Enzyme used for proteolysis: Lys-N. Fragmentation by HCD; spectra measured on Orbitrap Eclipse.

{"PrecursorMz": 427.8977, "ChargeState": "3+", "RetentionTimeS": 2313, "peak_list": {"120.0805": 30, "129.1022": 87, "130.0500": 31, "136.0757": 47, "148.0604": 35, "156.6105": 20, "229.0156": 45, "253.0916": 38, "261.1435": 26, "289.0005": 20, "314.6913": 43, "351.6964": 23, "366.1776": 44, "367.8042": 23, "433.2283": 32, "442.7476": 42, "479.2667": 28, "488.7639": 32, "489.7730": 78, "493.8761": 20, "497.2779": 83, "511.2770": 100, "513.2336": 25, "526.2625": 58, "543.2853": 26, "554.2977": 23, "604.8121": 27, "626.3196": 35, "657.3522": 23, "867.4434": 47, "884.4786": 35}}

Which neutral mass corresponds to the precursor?
The expression (m/z − 1.00728) × 3 evaluates to 1280.671 Da.

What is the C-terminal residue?
Glutamate, symbol E.

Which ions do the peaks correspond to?
y1 +E (148.0604) | y2 +L (261.1435) | y4 +DH (513.2336) | y5 +L (626.3196) | b4 (543.2853) | b7 +LLD (884.4786) | b7++ (442.7476) | b8++ +H (511.2770) | y1-H2O (130.0500) | b4-NH3 (526.2625) | b7-NH3 (867.4434) | int. LDH (366.1776)

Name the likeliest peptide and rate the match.
KREELLDHLE (high, 99%)

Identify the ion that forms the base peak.
The ion observed at m/z 511.2770 is b8++. It represents the first 8 residues (KREELLDH), charge 2+.